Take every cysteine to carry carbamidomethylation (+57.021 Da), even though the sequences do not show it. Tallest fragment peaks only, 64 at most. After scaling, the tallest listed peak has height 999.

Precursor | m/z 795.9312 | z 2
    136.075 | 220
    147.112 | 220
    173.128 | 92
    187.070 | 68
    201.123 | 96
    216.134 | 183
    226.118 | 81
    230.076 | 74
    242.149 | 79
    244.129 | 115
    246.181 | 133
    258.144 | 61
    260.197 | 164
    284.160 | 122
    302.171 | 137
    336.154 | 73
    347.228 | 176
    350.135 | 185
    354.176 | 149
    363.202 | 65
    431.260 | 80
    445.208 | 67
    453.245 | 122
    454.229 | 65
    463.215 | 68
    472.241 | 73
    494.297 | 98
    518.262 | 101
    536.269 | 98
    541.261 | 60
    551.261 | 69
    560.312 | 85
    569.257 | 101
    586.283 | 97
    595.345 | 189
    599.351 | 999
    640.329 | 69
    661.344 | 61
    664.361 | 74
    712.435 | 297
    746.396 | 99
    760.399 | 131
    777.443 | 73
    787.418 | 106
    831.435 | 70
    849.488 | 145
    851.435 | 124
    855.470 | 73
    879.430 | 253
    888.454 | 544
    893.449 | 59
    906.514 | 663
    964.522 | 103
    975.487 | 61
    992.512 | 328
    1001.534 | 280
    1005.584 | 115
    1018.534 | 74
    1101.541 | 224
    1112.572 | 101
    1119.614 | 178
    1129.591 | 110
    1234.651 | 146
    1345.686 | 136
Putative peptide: VGSLDNVGHLPAGGAVK (0.99)
Precursor mass error: -3.0 ppm
Cleavages seen: 12 of 16
Protein's organism: Homo sapiens
Precursor neutral mass: 1589.848 Da
Labelled peaks: y1 (147.112), int(SL-CO) (173.128), int(SL) (201.123), a3 (216.134), b3-H2O (226.118), int(DN) (230.076), b3 (244.129), y2 (246.181), int(GSL) (258.144), int(PAGGA) (354.176), y5 (431.260), int(PAGGAV) (453.245), b5-H2O (454.229), b5 (472.241), y12++ (560.312), b6-NH3 (569.257), b6 (586.283), y7 (599.351), y8 (712.435), y16++ (746.396), precursor-NH3++ (787.418), y9 (849.488), a9 (851.435), b9 (879.430), y10 (906.514), a10 (964.522), b10-NH3 (975.487), b10 (992.512), y11 (1005.584), y12 (1119.614), y13 (1234.651), b15 (1345.686)
Likely also present: EGYLQIGANTQAAQK (2+), giving b2 (187.070), b3 (350.135), b4 (463.215), y7 (760.399), y8 (831.435), y9 (888.454), y10 (1001.534), y11 (1129.591)

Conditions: Sampled organism(s): Homo sapiens. Experimental condition: material: retinal pigment epithelium, organelle-enriched fraction; clinical group: early AMD (Minnesota Grading System stage 2). The protein sample was treated with trypsin for digestion. Instrument used: Orbitrap Fusion Lumos.